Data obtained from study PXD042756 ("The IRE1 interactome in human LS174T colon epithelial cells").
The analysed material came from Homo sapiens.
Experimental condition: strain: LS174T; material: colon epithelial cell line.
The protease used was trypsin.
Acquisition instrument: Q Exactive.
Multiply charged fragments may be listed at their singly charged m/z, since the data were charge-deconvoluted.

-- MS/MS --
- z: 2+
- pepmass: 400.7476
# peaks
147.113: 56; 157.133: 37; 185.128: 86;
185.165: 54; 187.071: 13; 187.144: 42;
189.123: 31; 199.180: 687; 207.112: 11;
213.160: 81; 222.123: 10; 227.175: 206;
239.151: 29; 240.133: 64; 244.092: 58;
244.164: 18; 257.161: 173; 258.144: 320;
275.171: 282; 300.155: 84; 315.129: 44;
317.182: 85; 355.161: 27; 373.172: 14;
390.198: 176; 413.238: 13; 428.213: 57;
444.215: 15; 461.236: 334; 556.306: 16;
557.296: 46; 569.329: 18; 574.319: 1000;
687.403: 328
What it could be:
#1 LLLADQK [secure]
Molecular formula: C36H65N9O11
Calculated mass: 799.4804 Da
Matched intensity: 89%
Cleavages seen: 6 of 6
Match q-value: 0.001
Source protein: Unconventional myosin-Ib (MYO1B, O43795)
Observed mass: 799.481 Da
Peptide ends: one end was not made by the enzyme
Order not fixed by the main ion series: none
Labelled peaks: y5 574.32; a2 199.18; y4 461.24; y6 687.40; y2-17 258.14; y2 275.17; b2 227.18; y3 390.20; y2-18 257.16; internal LA 185.13; internal LAD 300.16; internal DQ 244.09; internal LADQ 428.21; y1 147.11; y5-17 557.30; internal ADQ 315.13; internal LA-28 157.13; y5-18 556.31; y3-17 373.17; internal AD 187.07; internal LLAD 413.24